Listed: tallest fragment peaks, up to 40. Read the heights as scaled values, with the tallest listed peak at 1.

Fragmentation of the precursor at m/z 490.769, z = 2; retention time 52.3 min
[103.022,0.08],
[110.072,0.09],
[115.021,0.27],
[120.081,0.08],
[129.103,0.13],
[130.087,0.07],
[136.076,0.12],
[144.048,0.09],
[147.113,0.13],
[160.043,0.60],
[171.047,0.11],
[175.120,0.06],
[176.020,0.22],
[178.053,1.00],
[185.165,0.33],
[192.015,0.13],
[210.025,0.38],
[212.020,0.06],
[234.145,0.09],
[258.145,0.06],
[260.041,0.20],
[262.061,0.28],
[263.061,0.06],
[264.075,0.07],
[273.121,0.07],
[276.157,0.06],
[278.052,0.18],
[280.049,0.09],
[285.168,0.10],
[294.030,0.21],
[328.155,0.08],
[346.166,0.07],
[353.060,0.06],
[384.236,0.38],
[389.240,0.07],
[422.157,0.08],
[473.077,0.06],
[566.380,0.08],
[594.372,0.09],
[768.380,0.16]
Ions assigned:
y1-H2O+	129.103
y1-NH3+	130.087
Imm-Y	136.076
y1+	147.113
a2+	185.165
y2+	234.145
y6+	768.380
Shortlist:
- LVEEYLSK (fairly confident)
Elemental formula: C45H73N9O15; Theoretical neutral mass: 979.5226 Da; Residues the ladder does not order: L1-V2, E3-L6

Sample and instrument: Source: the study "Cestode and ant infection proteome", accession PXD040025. The sample comes from Temnothorax nylanderi. Proteins were proteolysed with trypsin. Instrument and fragmentation method: Q Exactive HF, HCD.